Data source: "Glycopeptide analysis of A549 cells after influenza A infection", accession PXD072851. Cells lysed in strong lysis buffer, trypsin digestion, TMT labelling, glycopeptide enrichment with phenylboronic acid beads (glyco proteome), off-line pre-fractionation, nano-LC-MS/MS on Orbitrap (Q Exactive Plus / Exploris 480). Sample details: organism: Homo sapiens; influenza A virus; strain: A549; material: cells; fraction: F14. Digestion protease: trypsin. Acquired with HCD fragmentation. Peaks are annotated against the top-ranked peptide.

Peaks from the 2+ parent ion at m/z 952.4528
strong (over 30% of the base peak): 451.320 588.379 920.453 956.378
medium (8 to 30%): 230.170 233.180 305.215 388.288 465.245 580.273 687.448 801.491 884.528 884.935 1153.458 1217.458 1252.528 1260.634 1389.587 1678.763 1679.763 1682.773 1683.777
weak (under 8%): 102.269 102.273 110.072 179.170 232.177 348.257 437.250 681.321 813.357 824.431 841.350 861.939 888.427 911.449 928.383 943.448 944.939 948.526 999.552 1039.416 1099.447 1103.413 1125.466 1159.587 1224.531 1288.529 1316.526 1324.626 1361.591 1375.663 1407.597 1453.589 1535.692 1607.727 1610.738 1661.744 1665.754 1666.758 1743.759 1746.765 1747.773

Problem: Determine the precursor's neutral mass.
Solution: With 1.00728 as the proton mass, (m/z − 1.00728) × 2 = 1902.891 Da.

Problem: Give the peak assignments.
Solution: 451.320 is y1 | 588.379 is y2 | 687.448 is y3 | 801.491 is y4 | 948.526 is y5 | 1324.626 is y8 | 465.245 is b1 | 580.273 is b2 | 681.321 is b3 | 841.350 is b4 | 956.378 is b5 | 1103.413 is b6 | 1217.458 is b7 | 1316.526 is b8 | 1453.589 is b9 | 884.528 is y5-64 | 999.552 is y6-64 | 1159.587 is y7-64 | 1260.634 is y8-64 | 1375.663 is y9-64 | 1039.416 is b6-64 | 1153.458 is b7-64 | 1252.528 is b8-64 | 1389.587 is b9-64 | 437.250 is a1 | 813.357 is a4 | 928.383 is a5 | 1288.529 is a8 | 920.453 is precursor-64(2+) | 943.448 is precursor-18(2+) | 110.072 is imm. H | 305.215 is whole tag

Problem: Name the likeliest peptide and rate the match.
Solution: (tmtpro)-C(cam)DTC(cam)DM(ox)NVHK(tmtpro), secure